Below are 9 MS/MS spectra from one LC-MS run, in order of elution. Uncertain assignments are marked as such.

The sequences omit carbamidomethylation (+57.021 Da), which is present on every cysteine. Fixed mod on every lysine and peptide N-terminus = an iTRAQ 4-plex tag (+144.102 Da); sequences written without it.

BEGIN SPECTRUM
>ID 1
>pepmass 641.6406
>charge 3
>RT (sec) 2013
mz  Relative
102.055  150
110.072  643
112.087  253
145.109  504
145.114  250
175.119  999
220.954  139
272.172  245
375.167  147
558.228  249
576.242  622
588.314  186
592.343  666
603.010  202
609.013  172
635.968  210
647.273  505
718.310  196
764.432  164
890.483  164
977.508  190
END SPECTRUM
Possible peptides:
#1 DDNSAANNSANEKER	confident, 99%
PTMs: only the fixed ones
Monoisotopic mass: 1921.8969 Da
Precursor error: +1.6 ppm
Matched intensity: 61%
Protein: Eukaryotic translation initiation factor 4 gamma 2 (Eif4g2, Q62448)
Position in protein: 59-73
Order not fixed by the main ion series: D1-D2, N3-S4, A10-E14
Peak annotations:
mz,ion
102.055,imm(E)
112.087,imm(R-NH3)
145.109,tag ion
175.119,y1
375.167,b2
558.228,b4-H2O
576.242,b4
635.968,parent-NH3^3
647.273,b5
718.310,b6
890.483,y6
977.508,y7

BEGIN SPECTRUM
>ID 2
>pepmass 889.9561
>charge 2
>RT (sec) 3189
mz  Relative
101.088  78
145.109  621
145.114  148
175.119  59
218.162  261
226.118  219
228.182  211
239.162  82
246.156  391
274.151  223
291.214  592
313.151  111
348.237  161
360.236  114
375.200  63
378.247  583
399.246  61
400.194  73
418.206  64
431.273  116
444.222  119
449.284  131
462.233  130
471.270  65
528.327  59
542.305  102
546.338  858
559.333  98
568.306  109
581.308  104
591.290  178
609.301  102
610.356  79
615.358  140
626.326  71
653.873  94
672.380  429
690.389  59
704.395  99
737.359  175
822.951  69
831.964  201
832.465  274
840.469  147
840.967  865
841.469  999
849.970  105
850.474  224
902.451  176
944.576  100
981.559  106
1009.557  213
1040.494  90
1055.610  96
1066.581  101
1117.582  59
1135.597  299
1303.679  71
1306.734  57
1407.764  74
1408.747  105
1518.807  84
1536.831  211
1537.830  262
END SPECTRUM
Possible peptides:
#1 ETSFQKGS[Phospho]PASK	confident, 99%
PTMs: phosphorylation on S8
Monoisotopic mass: 1777.8977 Da
Precursor error: -0.0 ppm
Matched intensity: 67%
Protein: Junctional adhesion molecule B (Jam2, Q9JI59)
Position in protein: 270-281
Order not fixed by the main ion series: none
Peak annotations:
mz,ion
145.109,tag ion
246.156,a1
274.151,b1
291.214,y1
360.236,y2-H2O
375.200,b2
378.247,y2
431.273,y3-H2O
444.222,b3-H2O
449.284,y3
462.233,b3
528.327,y4-H2O
546.338,y4
568.306,b8-H3PO4^2
581.308,a4
591.290,b4-H2O
609.301,b4
610.356,y9-H3PO4^2
615.358,y5-H3PO4
653.873,y10-H3PO4^2
672.380,y6-H3PO4
704.395,y11-H3PO4^2
737.359,b5
840.967,parent-H3PO4^2
841.469,parent-H3PO4^2+i
944.576,y7-H3PO4
981.559,a6
1009.557,b6
1066.581,b7
1135.597,b8-H3PO4
1303.679,b10-H3PO4
1306.734,y10-H3PO4

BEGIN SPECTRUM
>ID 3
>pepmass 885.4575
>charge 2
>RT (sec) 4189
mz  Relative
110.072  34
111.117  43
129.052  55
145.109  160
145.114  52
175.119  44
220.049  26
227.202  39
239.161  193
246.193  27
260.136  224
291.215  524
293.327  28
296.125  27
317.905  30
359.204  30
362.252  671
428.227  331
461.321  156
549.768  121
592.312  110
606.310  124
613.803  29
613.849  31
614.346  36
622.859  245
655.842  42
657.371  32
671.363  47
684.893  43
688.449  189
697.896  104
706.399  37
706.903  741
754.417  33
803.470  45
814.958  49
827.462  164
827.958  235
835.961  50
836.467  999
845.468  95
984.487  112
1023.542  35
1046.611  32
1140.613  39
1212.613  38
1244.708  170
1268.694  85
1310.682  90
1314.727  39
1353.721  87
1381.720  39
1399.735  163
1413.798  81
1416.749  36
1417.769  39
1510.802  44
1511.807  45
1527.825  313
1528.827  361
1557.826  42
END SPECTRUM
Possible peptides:
#1 DVS[Phospho]PTSRDNLVAK	confident, 99%
PTMs: phosphorylation on S3
Monoisotopic mass: 1768.8964 Da
Precursor error: +2.3 ppm
Matched intensity: 63%
Protein: Cortactin-binding protein 2 (Cttnbp2, B9EJA2)
Position in protein: 470-482
Order not fixed by the main ion series: P4-T5, S6-R7, N9-L10
Peak annotations:
mz,ion
145.109,tag ion
260.136,b1
291.215,y1
359.204,b2
362.252,y2
428.227,b3-H3PO4
461.321,y3
549.768,b9-H3PO4^2
606.310,b10-H3PO4^2
613.849,y10-H2O^2
614.346,y10-NH3^2
622.859,y10^2
655.842,b11-H3PO4^2
657.371,y11-H3PO4^2
688.449,y5
706.903,y12-H3PO4^2
803.470,y6
836.467,parent-H3PO4^2
984.487,b8-H3PO4
1046.611,y8
1244.708,y10
1310.682,b11-H3PO4
1381.720,b12-H3PO4

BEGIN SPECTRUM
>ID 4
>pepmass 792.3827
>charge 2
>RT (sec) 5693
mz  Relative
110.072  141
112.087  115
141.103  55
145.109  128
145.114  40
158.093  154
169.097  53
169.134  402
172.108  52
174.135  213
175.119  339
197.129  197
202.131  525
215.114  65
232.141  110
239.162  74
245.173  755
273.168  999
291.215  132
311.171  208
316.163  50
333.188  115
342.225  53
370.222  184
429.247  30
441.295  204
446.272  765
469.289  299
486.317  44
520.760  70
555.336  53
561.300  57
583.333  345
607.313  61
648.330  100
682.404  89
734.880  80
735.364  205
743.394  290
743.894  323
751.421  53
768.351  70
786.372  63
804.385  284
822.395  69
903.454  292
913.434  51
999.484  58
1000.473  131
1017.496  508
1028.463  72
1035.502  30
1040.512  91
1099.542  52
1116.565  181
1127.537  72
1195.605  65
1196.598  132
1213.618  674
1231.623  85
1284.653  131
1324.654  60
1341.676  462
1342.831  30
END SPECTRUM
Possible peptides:
#1 GAPVNVS[Phospho]SSDLTGR	fairly confident, 95%
PTMs: phosphorylation on S7
Monoisotopic mass: 1582.7474 Da
Precursor error: +2.2 ppm
Matched intensity: 82%
Protein: Casein kinase I isoform delta (Csnk1d, Q9DC28)
Position in protein: 376-389
Order not fixed by the main ion series: none
Peak annotations:
mz,ion
112.087,imm(R-NH3)
141.103,internal AP-CO
145.109,tag ion
158.093,y1-NH3
169.097,internal AP
169.134,internal PV-CO
174.135,a1
175.119,y1
197.129,internal PV
202.131,b1
215.114,y2-NH3
232.141,y2
245.173,a2
273.168,b2
311.171,internal PVN
316.163,y3-NH3
333.188,y3
342.225,a3
370.222,b3
429.247,y4-NH3
441.295,a4
446.272,y4
469.289,b4
555.336,a5
561.300,y5
583.333,b5
607.313,y12-H3PO4^2
648.330,y6
682.404,b6
735.364,y7
743.394,parent-H3PO4^2
743.894,parent-H3PO4^2+i
751.421,b7-H3PO4
804.385,y8-H3PO4
903.454,y9-H3PO4
1017.496,y10-H3PO4
1040.512,b10-H3PO4
1116.565,y11-H3PO4
1213.618,y12-H3PO4
1284.653,y13-H3PO4

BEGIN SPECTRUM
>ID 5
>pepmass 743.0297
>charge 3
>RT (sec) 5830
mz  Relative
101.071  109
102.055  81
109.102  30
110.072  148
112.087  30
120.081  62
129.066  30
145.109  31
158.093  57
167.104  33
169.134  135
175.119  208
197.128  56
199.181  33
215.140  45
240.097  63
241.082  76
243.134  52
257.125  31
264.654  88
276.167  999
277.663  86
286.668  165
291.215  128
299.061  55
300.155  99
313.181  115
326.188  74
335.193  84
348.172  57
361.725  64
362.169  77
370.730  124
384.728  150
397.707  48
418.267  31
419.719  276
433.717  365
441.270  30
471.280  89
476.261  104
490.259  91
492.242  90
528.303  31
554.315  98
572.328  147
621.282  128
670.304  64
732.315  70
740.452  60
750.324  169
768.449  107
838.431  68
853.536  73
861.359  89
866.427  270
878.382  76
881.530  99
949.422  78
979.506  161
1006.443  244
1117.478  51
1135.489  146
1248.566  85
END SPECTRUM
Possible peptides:
#1 RTST[Phospho]PVILEGAQEETDTR	tentative, 55%
#2 RTS[Phospho]TPVILEGAQEETDTR	doubtful, 30%
#3 RT[Phospho]STPVILEGAQEETDTR	doubtful, 10%
Protein: Biorientation of chromosomes in cell division protein 1-like 1 (Bod1l, E9Q6J5)
Position in protein: 654-671
Peak annotations for the first candidate:
mz,ion
101.071,imm(Q)
102.055,imm(E)
112.087,imm(R-NH3)
129.066,internal GA
145.109,tag ion
158.093,y1-NH3
169.134,internal PV-CO
175.119,y1
197.128,internal PV
215.140,internal LE-CO
243.134,internal LE
257.125,internal GAQ
276.167,y2
286.668,b4-H3PO4^2
300.155,internal LEG
335.193,b5-H3PO4^2
384.728,b6-H3PO4^2
433.717,b6^2
441.270,b7-H3PO4^2
471.280,b3-H2O
490.259,b7^2
492.242,y4
572.328,b4-H3PO4
621.282,y5
670.304,b4
732.315,y6-H2O
750.324,y6
768.449,b6-H3PO4
838.431,a6
861.359,y7-NH3
866.427,b6
878.382,y7
881.530,b7-H3PO4
949.422,y8
979.506,b7
1006.443,y9
1117.478,y10-H2O
1135.489,y10
1248.566,y11

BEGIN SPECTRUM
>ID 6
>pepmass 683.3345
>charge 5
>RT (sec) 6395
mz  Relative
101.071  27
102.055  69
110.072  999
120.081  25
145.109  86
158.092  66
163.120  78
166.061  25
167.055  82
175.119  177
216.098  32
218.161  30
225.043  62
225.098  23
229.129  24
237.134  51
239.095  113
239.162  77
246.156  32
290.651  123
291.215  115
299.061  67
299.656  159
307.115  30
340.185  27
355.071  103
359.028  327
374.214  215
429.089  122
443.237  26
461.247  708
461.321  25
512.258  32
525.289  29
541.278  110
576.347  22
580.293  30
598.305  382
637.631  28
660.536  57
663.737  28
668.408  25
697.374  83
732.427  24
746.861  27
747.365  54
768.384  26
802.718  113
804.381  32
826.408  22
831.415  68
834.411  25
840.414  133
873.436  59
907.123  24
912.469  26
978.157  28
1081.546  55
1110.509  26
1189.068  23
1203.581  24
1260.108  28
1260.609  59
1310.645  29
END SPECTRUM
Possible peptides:
#1 THELRQGDNIS[Phospho]DDEDEVRVALVVHSGAAR	fairly confident, 90%
PTMs: phosphorylation on S11
Monoisotopic mass: 3411.6290 Da
Precursor error: +2.1 ppm
Matched intensity: 65%
Order not fixed by the main ion series: H2-E3, L4-D8, N9-D15, E16-V22, G26-A28
Peak annotations:
mz,ion
101.071,imm(Q)
102.055,imm(E)
110.072,imm(H)
145.109,tag ion
158.092,y1-NH3
175.119,y1
216.098,internal SGA
218.161,a1
225.098,internal HS
229.129,y2-NH3
237.134,internal VH
246.156,b1
290.651,y6-H2O^2
299.656,y6^2
340.185,y7-H2O^2
374.214,y4
443.237,y5-H2O
461.247,y5
512.258,b3
541.278,b8^2
580.293,y6-H2O
598.305,y6
663.737,parent-H3PO4^5
697.374,y7
732.427,y14^2
746.861,b12-H3PO4^2
804.381,b13-H3PO4^2
1081.546,b8
1203.581,b20-H3PO4^2
1260.108,b21-H3PO4^2
1260.609,b21-H3PO4^2+i

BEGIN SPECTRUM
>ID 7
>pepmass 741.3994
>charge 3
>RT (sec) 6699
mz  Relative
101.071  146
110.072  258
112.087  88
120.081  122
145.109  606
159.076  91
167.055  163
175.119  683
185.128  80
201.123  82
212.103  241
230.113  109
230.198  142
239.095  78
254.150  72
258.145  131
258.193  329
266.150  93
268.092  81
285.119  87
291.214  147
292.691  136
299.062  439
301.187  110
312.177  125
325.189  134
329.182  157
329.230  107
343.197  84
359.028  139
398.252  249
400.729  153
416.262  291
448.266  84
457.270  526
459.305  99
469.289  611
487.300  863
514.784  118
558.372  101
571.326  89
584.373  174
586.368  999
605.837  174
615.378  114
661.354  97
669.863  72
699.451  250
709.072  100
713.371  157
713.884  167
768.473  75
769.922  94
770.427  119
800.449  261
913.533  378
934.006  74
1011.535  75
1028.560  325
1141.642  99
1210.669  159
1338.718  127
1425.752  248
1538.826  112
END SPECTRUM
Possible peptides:
#1 LASAVLSQS[Phospho]LDLSEKHR	confident, 99%
PTMs: phosphorylation on S9
Monoisotopic mass: 2221.1711 Da
Precursor error: +2.4 ppm
Matched intensity: 80%
Protein: Unconventional myosin-IXb (Myo9b, Q9QY06)
Position in protein: 1294-1310
Order not fixed by the main ion series: S7-S9, S13-E14
Peak annotations:
mz,ion
101.071,imm(Q)
110.072,imm(H)
112.087,imm(R-NH3)
145.109,tag ion
159.076,internal AS
175.119,y1
201.123,internal LS
212.103,internal ASA-H2O
230.113,internal ASA
230.198,a1
258.145,internal SAV
258.193,b1
292.691,y3^2
312.177,y2
329.182,internal LSQ
329.230,b2
398.252,b3-H2O
400.729,y5^2
416.262,b3
448.266,y6-H2O^2
457.270,y6^2
459.305,a4
469.289,b4-H2O
487.300,b4
514.784,y7^2
558.372,a5
571.326,y8^2
584.373,y3
586.368,b5
605.837,y9-H3PO4^2
669.863,y10-H3PO4^2
699.451,b6
768.473,b7-H2O
769.922,y12-H3PO4^2
770.427,y12-H3PO4^2+i
800.449,y5
913.533,y6
934.006,y16-H3PO4^2
1011.535,y7-NH3
1028.560,y7
1141.642,y8
1210.669,y9-H3PO4
1338.718,y10-H3PO4
1425.752,y11-H3PO4

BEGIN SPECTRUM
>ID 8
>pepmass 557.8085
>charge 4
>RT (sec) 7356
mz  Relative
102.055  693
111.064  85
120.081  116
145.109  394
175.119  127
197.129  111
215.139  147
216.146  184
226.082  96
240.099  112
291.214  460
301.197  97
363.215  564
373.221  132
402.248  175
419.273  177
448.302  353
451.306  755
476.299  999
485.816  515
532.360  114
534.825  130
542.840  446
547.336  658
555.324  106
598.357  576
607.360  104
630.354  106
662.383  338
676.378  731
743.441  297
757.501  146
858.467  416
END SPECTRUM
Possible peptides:
#1 AFLAELEQNS[Phospho]PKIQK	confident, 99%
PTMs: phosphorylation on S10
Monoisotopic mass: 2227.1979 Da
Precursor error: +3.1 ppm
Matched intensity: 70%
Protein: Microtubule-actin cross-linking factor 1, isoforms 1/2/3/4 (Macf1, Q9QXZ0)
Position in protein: 4474-4488
Order not fixed by the main ion series: L6-S10, P11-K12
Peak annotations:
mz,ion
102.055,imm(E)
120.081,imm(F)
145.109,tag ion
216.146,b1
291.214,y1
363.215,b2
402.248,y2-NH3
419.273,y2
448.302,a3
451.306,y5^2
476.299,b3
485.816,y6-H3PO4^2
532.360,y3
542.840,y7-H3PO4^2
547.336,b4
676.378,b5

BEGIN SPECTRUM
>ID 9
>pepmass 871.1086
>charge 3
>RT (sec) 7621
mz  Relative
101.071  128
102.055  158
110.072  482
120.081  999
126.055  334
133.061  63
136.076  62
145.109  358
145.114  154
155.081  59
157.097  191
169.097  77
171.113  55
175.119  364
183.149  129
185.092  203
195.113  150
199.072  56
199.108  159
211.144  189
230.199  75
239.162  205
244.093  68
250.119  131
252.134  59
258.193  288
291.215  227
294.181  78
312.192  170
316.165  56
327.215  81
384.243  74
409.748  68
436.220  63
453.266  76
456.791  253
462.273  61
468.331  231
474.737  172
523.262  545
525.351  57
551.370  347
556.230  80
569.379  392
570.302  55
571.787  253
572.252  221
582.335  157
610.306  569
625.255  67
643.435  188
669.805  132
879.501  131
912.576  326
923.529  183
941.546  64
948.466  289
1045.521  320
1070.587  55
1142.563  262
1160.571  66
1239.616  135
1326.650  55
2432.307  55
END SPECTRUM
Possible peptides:
#1 IPITPTSSFVSPPPPTAS[Phospho]PHSNR	fairly confident, 90%
#2 IPITPTSSFVSPPPPT[Phospho]ASPHSNR	doubtful, 10%
PTMs: phosphorylation on S18
Monoisotopic mass: 2610.2965 Da
Precursor error: +2.9 ppm
Matched intensity: 67%
Protein: Interferon regulatory factor 2-binding protein 2 (Irf2bp2, E9Q1P8)
Position in protein: 372-394
Order not fixed by the main ion series: P2-I3, P5-S8, F9-P13, P14-S18, P19-N22
Peak annotations for the first candidate:
mz,ion
110.072,imm(H)
120.081,imm(F)
145.109,tag ion
157.097,internal SP-CO
171.113,internal TP-CO
175.119,y1
183.149,internal PI-CO
185.092,internal SP
195.113,internal PP
199.108,internal TP
211.144,internal PI
230.199,a1
258.193,b1
294.181,internal PIT-H2O
312.192,internal PIT
468.331,b3
474.737,y9-H3PO4^2
523.262,y10-H3PO4^2
551.370,b4-H2O
569.379,b4
571.787,y11-H3PO4^2
572.252,y10^2
610.306,y5
923.529,b8-H2O
941.546,b8
948.466,y9-H3PO4
1045.521,y10-H3PO4
1142.563,y11-H3PO4
1239.616,y12-H3PO4
1326.650,y13-H3PO4

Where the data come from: Sample origin: Mus musculus. Sample details: material: primary astrocytes; extract: singly phosphorylated peptides; fraction: 2. Enzymatic digestion was performed using trypsin. MS instrument: Q Exactive.